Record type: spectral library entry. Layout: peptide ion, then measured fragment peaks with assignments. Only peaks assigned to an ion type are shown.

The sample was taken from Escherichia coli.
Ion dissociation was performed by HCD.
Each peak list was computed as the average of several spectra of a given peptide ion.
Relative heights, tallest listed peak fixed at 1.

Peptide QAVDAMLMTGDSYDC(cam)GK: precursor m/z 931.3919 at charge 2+
```text
129.103:0.14 (y1-H2O)
147.113:0.09 (y1)
171.113:0.07 (int. AV)
172.108:0.32 (a2)
182.093:0.27 (b2-H2O)
183.076:0.11 (b2-NH3)
200.103:0.54 (b2)
203.085:0.06 (int. AM)
204.134:0.15 (y2)
215.102:0.14 (int. VD)
281.160:0.12 (b3-H2O)
282.144:0.30 (b3-NH3)
299.171:0.40 (b3)
318.112:0.14 (int. DAM)
357.176:0.11 (int. AVDA)
364.165:0.74 (y3)
396.188:0.31 (b4-H2O)
397.172:0.66 (b4-NH3)
414.199:0.10 (b4)
431.194:0.10 (int. DAML)
457.244:0.08 (a5)
467.226:0.19 (b5-H2O)
468.209:1.00 (b5-NH3)
479.192:0.42 (y4)
485.236:0.15 (b5)
598.267:0.16 (b6-H2O)
599.250:0.29 (b6-NH3)
616.278:0.10 (b6)
642.253:0.20 (y5)
711.351:0.09 (b7-H2O)
712.334:0.11 (b7-NH3)
729.282:0.59 (y6)
844.313:0.13 (y7)
901.336:0.63 (y8)
922.390:0.18 (precursor-H2O^2)
984.377:0.08 (y9-H2O)
1002.384:0.89 (y9)
1133.425:0.91 (y10)
1228.497:0.08 (y11-H2O)
1246.506:0.70 (y11)
1377.548:0.30 (y12)
1448.589:0.15 (y13)
1563.607:0.21 (y14)
1662.679:0.08 (y15)
```
Assignment confidence: 0.99

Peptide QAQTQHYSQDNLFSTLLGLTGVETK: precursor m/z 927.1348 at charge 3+
```text
200.104:0.12 (b2)
200.140:0.04 (int. NL-CO)
228.135:0.05 (int. NL)
229.119:0.11 (int. VE)
230.078:0.10 (int. DN)
235.109:0.04 (int. FS)
244.094:0.05 (int. QD)
248.162:0.20 (y2)
311.136:0.11 (b3-NH3)
343.162:0.05 (int. DNL)
359.194:0.20 (y3-H2O)
377.204:0.16 (y3)
476.273:0.07 (y4)
533.295:0.27 (y5)
585.254:0.10 (b10-H2O^2)
594.259:0.10 (b10^2)
634.346:0.31 (y6)
642.277:0.27 (b11-H2O^2)
651.281:0.34 (b11^2)
676.313:0.08 (b6-H2O)
677.303:0.10 (b6-NH3)
694.328:0.12 (b6)
698.818:0.19 (b12-H2O^2)
699.312:0.42 (b12-NH3^2)
707.823:0.32 (b12^2)
747.430:0.17 (y7)
772.353:0.07 (b13-H2O^2)
772.849:0.09 (b13-NH3^2)
781.355:0.09 (b13^2)
804.449:1.00 (y8)
840.369:0.11 (b7-NH3)
857.388:0.15 (b7)
917.534:0.67 (y9)
1030.618:0.18 (y10)
1131.669:0.15 (y11)
1218.699:0.33 (y12)
1284.527:0.15 (b11-NH3)
1301.554:0.09 (b11)
1365.768:0.20 (y13)
1397.614:0.11 (b12-NH3)
1414.641:0.09 (b12)
```
Assignment confidence: 0.99

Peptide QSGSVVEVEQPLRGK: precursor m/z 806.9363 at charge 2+
```text
129.103:0.10 (y1-H2O)
147.113:0.06 (y1)
188.103:0.09 (a2)
198.088:0.08 (b2-H2O)
199.072:0.05 (b2-NH3)
204.135:0.08 (y2)
216.098:0.15 (b2)
226.119:0.05 (int. QP)
244.130:0.05 (int. GSV)
273.120:0.06 (b3)
331.164:0.08 (int. SGSV)
342.142:0.12 (b4-H2O)
343.126:0.15 (b4-NH3)
360.153:0.11 (b4)
360.235:0.08 (y3)
431.227:0.06 (a5)
441.208:0.17 (b5-H2O)
442.195:0.24 (b5-NH3)
459.222:0.09 (b5)
540.279:0.08 (b6-H2O)
541.262:0.19 (b6-NH3)
570.374:0.51 (y5)
577.834:0.08 (y10^2)
669.324:0.08 (b7-H2O)
670.304:0.13 (b7-NH3)
698.431:0.27 (y6)
733.886:0.10 (b14^2)
742.907:0.12 (y14^2)
797.933:0.81 (precursor-H2O^2)
798.430:1.00 (precursor-NH3^2)
827.474:0.45 (y7)
926.543:0.42 (y8)
1037.583:0.09 (y9-H2O)
1055.585:0.80 (y9)
1154.654:0.69 (y10)
1253.723:0.16 (y11)
1340.766:0.08 (y12)
1397.775:0.17 (y13)
1484.809:0.07 (y14)
```
Assignment confidence: 0.99

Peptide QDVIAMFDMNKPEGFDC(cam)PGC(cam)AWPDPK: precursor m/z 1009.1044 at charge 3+
```text
101.072:0.04 (a1)
104.053:0.03 (imm(M))
120.081:0.03 (imm(F))
129.102:0.17 (y1-H2O)
147.113:0.08 (y1)
159.092:0.04 (imm(W))
185.129:0.03 (int. IA)
216.098:0.05 (a2)
226.082:0.11 (b2-H2O)
226.155:0.13 (y2-H2O)
227.066:0.07 (b2-NH3)
243.145:0.07 (int. NK)
244.093:0.40 (b2)
244.166:1.00 (y2)
315.166:0.05 (a3)
325.151:0.13 (b3-H2O)
326.134:0.08 (b3-NH3)
328.187:0.03 (int. DVI)
343.161:0.50 (b3)
438.234:0.07 (b4-H2O)
439.217:0.15 (b4-NH3)
456.246:0.30 (b4)
465.179:0.04 (int. AMFD)
509.272:0.06 (b5-H2O)
510.255:0.12 (b5-NH3)
527.282:0.04 (b5)
642.324:0.08 (y5)
713.361:0.03 (y6)
902.404:0.03 (b8-H2O)
1027.465:0.12 (y9)
1184.495:0.03 (y20^2)
1187.494:0.07 (y10)
1285.532:0.04 (b22^2)
1732.706:0.13 (y15)
```
Assignment confidence: 0.99

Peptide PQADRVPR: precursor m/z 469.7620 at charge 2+
```text
70.065:1.00 (imm(P))
72.081:0.25 (imm(V))
84.045:0.10 (imm(Q-NH3))
101.071:0.08 (imm(Q))
112.087:0.15 (imm(R-NH3))
157.109:0.04 (y1-H2O)
158.092:0.06 (y1-NH3)
175.119:0.43 (y1)
198.124:0.12 (a2)
226.119:0.31 (b2)
255.145:0.07 (y2-NH3)
264.174:0.50 (y4^2)
272.172:0.16 (y2)
297.156:0.05 (b3)
357.209:0.05 (y6^2)
371.241:0.07 (y3)
412.181:0.12 (b4)
412.723:0.04 (y7-NH3^2)
421.236:0.11 (y7^2)
460.758:0.12 (precursor-H2O^2)
461.251:0.41 (precursor-NH3^2)
510.316:0.04 (y4-NH3)
527.342:0.09 (y4)
568.286:0.05 (b5)
625.340:0.04 (y5-NH3)
667.352:0.03 (b6)
696.382:0.14 (y6-NH3)
824.437:0.06 (y7-NH3)
```
Assignment confidence: 0.99